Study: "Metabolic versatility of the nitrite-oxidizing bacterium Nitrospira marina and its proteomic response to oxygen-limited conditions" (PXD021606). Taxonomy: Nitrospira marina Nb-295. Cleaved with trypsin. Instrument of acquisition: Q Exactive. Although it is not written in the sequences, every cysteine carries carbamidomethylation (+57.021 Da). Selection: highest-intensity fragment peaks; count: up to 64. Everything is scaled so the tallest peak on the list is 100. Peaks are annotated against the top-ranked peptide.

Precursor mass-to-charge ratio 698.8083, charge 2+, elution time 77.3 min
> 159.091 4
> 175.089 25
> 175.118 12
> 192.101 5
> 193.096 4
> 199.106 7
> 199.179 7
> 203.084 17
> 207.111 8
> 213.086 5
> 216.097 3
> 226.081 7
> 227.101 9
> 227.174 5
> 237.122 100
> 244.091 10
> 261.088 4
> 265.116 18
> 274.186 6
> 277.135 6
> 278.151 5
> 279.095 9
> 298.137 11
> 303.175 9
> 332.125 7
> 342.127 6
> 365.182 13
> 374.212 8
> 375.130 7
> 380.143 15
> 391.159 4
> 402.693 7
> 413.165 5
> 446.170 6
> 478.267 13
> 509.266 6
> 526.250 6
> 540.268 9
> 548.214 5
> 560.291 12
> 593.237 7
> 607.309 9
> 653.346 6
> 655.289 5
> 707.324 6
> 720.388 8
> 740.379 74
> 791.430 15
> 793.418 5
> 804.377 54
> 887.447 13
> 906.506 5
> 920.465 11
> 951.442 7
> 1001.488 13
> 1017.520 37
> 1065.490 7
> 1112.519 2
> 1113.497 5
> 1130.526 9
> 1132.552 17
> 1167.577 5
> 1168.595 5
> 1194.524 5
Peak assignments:
  175.12 y1
  303.18 y3
  374.21 y4
  560.29 y5
  707.32 y6
  804.38 y7
  402.69 y7++
  951.44 y8
  1065.49 y9
  1194.52 y10
  203.08 b2
  332.13 b3
  446.17 b4
  593.24 b5
  740.38 y7-CH4SO
  887.45 y8-CH4SO
  1001.49 y9-CH4SO
  1130.53 y10-CH4SO
  175.09 a2
  375.13 MEN internal
  391.16 ENF internal
  159.09 immonium W
Candidates, best first: {"AMENFPM(ox)WAGAR": 0.99}
Calculated monoisotopic mass: 1395.6064 Da
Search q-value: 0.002
Measured neutral mass: 1395.602 Da
Order taken from the database: A1-M2, G10-A11